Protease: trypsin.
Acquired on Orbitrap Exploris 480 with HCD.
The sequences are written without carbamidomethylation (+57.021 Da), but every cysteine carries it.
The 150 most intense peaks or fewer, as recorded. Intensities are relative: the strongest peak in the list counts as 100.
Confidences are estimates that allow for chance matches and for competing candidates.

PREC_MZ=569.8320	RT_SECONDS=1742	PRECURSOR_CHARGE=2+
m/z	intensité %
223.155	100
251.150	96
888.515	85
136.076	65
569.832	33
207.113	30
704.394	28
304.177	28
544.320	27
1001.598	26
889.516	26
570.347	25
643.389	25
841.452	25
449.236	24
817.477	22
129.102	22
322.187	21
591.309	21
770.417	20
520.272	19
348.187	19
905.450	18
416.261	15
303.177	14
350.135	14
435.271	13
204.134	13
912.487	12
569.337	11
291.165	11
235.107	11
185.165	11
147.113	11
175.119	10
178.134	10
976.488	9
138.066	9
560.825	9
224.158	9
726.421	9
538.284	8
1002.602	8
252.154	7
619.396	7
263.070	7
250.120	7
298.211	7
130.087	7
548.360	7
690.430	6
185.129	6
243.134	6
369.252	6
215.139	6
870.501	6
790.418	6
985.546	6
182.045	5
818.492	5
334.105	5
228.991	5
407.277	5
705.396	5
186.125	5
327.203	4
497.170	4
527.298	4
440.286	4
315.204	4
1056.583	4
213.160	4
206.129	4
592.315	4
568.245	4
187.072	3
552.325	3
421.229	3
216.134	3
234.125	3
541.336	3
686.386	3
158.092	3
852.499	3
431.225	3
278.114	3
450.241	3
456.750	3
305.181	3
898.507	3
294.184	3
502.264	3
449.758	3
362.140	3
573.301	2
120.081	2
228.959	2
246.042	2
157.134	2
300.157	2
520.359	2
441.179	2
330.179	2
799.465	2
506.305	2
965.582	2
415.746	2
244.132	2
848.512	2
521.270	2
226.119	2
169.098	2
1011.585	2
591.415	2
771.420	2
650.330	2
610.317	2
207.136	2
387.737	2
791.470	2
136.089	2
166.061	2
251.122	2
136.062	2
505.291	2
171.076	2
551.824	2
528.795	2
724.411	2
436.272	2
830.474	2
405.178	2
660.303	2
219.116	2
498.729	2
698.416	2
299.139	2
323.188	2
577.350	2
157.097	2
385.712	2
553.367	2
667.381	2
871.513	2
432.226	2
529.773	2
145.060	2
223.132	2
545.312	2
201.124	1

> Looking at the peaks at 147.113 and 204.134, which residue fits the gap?
Gap of 57.021 observed, consistent with residue mass 57.021 for glycine (G).

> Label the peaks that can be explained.
129.102  y1-H2O
130.087  y1-NH3
145.060  internal-GS
147.113  y1
157.134  internal-LA-CO
185.129  internal-LA
186.125  y2-H2O
204.134  y2
223.155  a2
224.158  a2 isotope
251.150  b2
252.154  b2 isotope
291.165  y3
298.211  internal-LAI
304.177  b3-H2O
305.181  b3-H2O isotope
322.187  b3
323.188  b3 isotope
330.179  y4-H2O
348.187  y4
369.252  internal-AILA
407.277  a4
415.746  b9-H2O 2+
431.225  y5-H2O
432.226  y5-H2O isotope
435.271  b4
436.272  b4 isotope
449.236  y5
450.241  y5 isotope
502.264  y6-H2O
520.272  y6
520.359  a5
548.360  b5
560.825  parent-H2O 2+
569.832  parent 2+
573.301  y7-H2O
591.309  y7
592.315  y7 isotope
619.396  b6
686.386  y8-H2O
690.430  b7
704.394  y8
705.396  y8 isotope
791.470  b8
799.465  y9-H2O
817.477  y9
870.501  y10-H2O
888.515  y10
889.516  y10 isotope
1001.598  y11
1002.602  y11 isotope

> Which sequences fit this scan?
HLAILAATGSGK
Reliability: 0.99
Further peaks fit a co-eluting peptide: YADM(ox)VQIGAR (2+, m/z 570.28): y1 175.119, b2 235.107, y3 303.177, b3 350.135, y4 416.261, b4 497.170, y5 544.320, y6 643.389, y7 790.418, y8 905.450, y9 976.488